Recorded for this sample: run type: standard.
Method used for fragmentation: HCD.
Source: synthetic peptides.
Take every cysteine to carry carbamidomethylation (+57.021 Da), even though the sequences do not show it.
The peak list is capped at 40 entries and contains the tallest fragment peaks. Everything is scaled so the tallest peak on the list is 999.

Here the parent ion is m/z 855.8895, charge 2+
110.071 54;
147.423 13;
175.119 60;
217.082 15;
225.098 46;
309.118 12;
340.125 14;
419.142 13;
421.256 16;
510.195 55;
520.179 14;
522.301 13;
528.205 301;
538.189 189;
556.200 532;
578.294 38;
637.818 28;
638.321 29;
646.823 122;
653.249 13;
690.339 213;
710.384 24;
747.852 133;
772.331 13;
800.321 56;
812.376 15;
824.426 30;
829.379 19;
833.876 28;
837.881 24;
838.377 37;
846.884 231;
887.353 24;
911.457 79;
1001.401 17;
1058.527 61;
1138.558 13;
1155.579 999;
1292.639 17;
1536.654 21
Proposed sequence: SEDSHPFSNSTTFVR
Chance of being right: 99%
Calculated mass: 1709.7645 Da | Precursor mass error: -0.0 ppm | Cleavages seen: 12 of 14 | Stretches of unproven order: S10-T11, F13-V14
Labelled peaks:
1155.579 y10
556.200 b5
528.205 a5
846.884 precursor-H2O^2
690.339 y12^2
538.189 b5-H2O
747.852 y13^2
646.823 y11^2
911.457 y8
1058.527 y9
175.119 y1
800.321 b7
110.071 immonium H
225.098 internal SH
578.294 y10^2
824.426 y7
638.321 y11-H2O^2 isotope
637.818 y11-H2O^2
887.353 b8
710.384 y6
1536.654 b14
1001.401 b9
1292.639 y11
421.256 y3
812.376 y14^2
217.082 b2
340.125 internal DSH
522.301 y4
653.249 b6
772.331 a7
419.142 b4
1138.558 y10-NH3